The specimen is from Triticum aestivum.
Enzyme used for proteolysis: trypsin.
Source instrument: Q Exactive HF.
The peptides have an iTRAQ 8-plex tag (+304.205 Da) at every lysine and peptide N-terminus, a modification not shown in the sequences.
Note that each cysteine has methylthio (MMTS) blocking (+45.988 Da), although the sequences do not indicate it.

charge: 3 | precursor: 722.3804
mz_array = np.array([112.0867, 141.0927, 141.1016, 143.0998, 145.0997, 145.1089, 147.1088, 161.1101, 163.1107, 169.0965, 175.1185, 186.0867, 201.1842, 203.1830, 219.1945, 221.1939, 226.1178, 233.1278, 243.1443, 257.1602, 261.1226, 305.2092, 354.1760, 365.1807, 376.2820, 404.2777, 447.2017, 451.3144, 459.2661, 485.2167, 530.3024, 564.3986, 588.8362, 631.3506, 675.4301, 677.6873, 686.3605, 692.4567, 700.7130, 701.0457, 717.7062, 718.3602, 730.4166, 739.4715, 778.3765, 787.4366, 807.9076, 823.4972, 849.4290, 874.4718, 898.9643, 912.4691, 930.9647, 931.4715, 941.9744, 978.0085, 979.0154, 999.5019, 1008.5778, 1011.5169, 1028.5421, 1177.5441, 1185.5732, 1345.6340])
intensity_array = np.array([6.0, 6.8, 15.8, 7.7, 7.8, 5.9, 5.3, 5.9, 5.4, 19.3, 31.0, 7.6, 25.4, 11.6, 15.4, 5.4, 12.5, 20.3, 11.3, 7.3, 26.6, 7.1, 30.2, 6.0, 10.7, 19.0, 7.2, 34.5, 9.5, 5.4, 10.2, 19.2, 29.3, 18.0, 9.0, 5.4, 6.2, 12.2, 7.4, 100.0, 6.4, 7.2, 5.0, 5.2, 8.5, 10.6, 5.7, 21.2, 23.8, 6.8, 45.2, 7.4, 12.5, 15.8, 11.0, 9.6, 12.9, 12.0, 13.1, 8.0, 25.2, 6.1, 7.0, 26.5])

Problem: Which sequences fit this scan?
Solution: VM[+15.9949]LRPACPGSGVTAGGAVR
Estimated confidence: near certain, 99%

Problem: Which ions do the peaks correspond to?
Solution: imm(R-NH3) 112.0867; y1 175.1185; internal AGG 186.0867; y2-NH3 257.1602; intact tag 305.2092; a1 376.2820; b1 404.2777; y5 459.2661; y6 530.3024; y7 631.3506; parent-CH4SO^3 701.0457; b11^2 718.3602; y8 730.4166; y9 787.4366; y17^2 807.9076; y10 874.4718; y12-NH3 1011.5169; y12 1028.5421; y13 1177.5441; y15 1345.6340

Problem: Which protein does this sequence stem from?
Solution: Small ribosomal subunit protein uS5c (CFC21_061520, A0A9R1GTV3), residues 249 to 267 (shared; other genes: 2).

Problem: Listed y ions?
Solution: y1, y5, y6, y7, y8, y9, y10, y12, y13, y15 and y17.